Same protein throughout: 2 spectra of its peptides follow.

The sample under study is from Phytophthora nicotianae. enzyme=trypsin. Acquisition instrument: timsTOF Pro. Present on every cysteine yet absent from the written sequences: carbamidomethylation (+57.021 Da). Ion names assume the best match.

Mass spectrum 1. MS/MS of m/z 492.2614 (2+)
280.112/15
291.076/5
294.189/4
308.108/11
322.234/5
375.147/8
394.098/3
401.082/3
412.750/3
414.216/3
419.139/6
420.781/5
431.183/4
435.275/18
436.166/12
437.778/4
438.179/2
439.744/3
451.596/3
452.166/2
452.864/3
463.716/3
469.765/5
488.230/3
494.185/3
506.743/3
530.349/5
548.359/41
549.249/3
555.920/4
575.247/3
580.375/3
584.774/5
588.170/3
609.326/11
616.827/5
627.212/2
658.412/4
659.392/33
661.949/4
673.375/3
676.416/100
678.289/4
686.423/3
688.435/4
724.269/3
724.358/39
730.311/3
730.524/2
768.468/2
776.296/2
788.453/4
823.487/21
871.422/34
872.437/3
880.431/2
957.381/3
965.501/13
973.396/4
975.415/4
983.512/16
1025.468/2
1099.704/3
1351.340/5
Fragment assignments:
435.275,y3
548.359,y4
676.416,y5
823.487,y6
308.108,b2
436.166,b3
549.249,b4
530.349,y4-H2O
659.392,y5-NH3
419.139,b3-NH3
280.112,a2
983.512,p
Best match: CFQLLFR
P(correct): 98%

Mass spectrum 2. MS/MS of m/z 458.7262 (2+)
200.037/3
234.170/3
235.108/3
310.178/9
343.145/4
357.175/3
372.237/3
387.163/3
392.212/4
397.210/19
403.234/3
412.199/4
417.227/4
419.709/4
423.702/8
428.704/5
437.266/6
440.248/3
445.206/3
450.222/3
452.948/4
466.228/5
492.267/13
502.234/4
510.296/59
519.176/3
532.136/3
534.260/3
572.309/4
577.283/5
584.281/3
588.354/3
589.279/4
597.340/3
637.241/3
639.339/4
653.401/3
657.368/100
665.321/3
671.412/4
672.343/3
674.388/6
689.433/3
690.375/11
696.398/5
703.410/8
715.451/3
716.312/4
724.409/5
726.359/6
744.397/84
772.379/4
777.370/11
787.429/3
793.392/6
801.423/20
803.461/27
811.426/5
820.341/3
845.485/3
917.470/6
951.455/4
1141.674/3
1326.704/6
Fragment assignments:
310.178,y2
397.210,y3
510.296,y4
657.368,y5
744.397,y6
801.423,y7
392.212,y7-H2O(2+)
502.234,b5-H2O
235.108,internal-SF
Best match: DGSFLSYK
P(correct): 99%

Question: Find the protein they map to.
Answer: Uncharacterized protein (AM587_10001612, W2MAG5).

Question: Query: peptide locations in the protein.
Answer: CFQLLFR (71-77), DGSFLSYK (107-114).

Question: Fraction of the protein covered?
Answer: The peptides cover 15 of the 213 residues, i.e. 7%.